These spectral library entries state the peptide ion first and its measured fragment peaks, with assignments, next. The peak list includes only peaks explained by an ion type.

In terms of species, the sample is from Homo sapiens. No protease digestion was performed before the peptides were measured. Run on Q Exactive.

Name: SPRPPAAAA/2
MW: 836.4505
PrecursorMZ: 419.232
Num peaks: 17
143.082 38 y2-H2O
161.092 140 y2
169.097 16 PA internal
219.627 10 b4^2+
341.193 51 b3
497.271 10 y6
519.301 20 PRPPA internal
578.340 79 a6
590.338 52 PRPPAA internal
606.336 373 b6
649.377 239 a7
653.372 11 y7
659.364 31 b7-H2O
677.372 999 b7
720.411 103 a8
730.400 14 b8-H2O
748.409 235 b8
Reliability: 99%

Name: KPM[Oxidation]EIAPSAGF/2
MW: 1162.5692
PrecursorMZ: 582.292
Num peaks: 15
166.086 999 y1
223.108 745 y2
256.129 77 APS internal
313.150 79 PSAG internal
478.229 264 y5
615.317 153 b5
622.358 227 b6-CH4SO
806.436 152 b8-CH4SO
852.429 396 b8-H2O
870.437 491 b8
877.477 476 b9-CH4SO
913.479 79 a9
934.504 240 b10-CH4SO
941.475 461 b9
998.489 409 b10
Reliability: 99%

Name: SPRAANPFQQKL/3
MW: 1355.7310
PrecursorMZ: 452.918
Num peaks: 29
132.102 71 y1
217.134 73 PF-CO internal
245.129 25 PF internal
254.160 24 PR internal
257.125 29 QQ internal
260.196 63 y2
323.183 23 b3-H2O
370.246 24 y3-H2O
371.227 34 y3-NH3
373.187 33 PFQ internal
388.255 23 y3
396.234 48 PRAA internal
412.228 27 b4
455.270 31 a5
483.268 139 b5
498.303 154 y4-H2O
499.290 222 y4-NH3
501.243 22 PFQQ internal
510.281 35 PRAAN internal
516.314 97 y4
569.316 53 a6
580.283 199 b6-NH3
597.311 999 b6
629.343 26 PFQQK internal
646.357 26 y5-NH3
663.382 142 y5
677.334 57 b7-NH3
694.363 130 b7
760.438 429 y6
Reliability: 99%

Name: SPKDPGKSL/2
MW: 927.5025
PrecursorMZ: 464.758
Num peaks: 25
132.102 100 y1
157.097 208 a2
185.092 148 b2
201.123 82 y2-H2O
219.134 350 y2
283.176 289 PGK internal
295.176 56 b3-H2O
313.187 107 b3
341.182 72 PKD internal
347.228 49 y3
370.208 162 PGKS internal
398.203 123 KDPG internal
410.204 78 b4-H2O
428.214 999 b4
483.294 84 y5-H2O
501.303 818 y5
564.277 34 b6-H2O
582.289 229 b6
616.330 179 y6
623.352 267 PKDPGK internal
710.383 560 b7
727.393 100 y7-NH3
744.426 438 y7
779.410 381 b8-H2O
797.418 743 b8
Reliability: 99%